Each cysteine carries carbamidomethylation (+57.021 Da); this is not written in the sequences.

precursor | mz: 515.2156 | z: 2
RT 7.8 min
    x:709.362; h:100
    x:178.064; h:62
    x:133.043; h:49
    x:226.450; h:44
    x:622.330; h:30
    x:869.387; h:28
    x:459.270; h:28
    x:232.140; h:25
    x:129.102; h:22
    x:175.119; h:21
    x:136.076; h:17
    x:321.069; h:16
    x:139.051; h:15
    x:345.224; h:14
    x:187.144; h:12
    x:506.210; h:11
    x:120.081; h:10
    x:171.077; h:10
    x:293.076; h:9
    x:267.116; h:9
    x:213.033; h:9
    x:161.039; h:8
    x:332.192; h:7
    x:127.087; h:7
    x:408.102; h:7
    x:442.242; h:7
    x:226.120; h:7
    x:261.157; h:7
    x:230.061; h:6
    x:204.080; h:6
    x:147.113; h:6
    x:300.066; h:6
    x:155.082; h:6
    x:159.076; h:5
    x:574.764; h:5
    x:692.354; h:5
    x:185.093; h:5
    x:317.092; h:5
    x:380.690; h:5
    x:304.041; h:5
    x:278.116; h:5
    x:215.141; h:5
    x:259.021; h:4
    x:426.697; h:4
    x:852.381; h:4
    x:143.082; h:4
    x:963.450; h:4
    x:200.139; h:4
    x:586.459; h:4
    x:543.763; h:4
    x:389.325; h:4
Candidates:
1. CCSYNIGR - 0.99
Calculated monoisotopic mass: 1028.4168 Da | Bonds covered: 7 of 7 | Neutral mass: 1028.417 Da | Stretches of unproven order: none
Fragment matches: 133.043 -> a1 | 136.076 -> imm. Y | 175.119 -> y1 | 232.140 -> y2 | 293.076 -> a2 | 321.069 -> b2 | 345.224 -> y3 | 408.102 -> b3 | 442.242 -> y4-NH3 | 459.270 -> y4 | 506.210 -> prec-H2O++ | 622.330 -> y5 | 709.362 -> y6 | 869.387 -> y7

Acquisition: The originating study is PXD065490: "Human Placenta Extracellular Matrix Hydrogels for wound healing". organism=Homo sapiens. Sample conditions: material: decellularized placental extracellular matrix. Peptides were produced with trypsin as the protease. What were the spectra measured on? Orbitrap Exploris 480.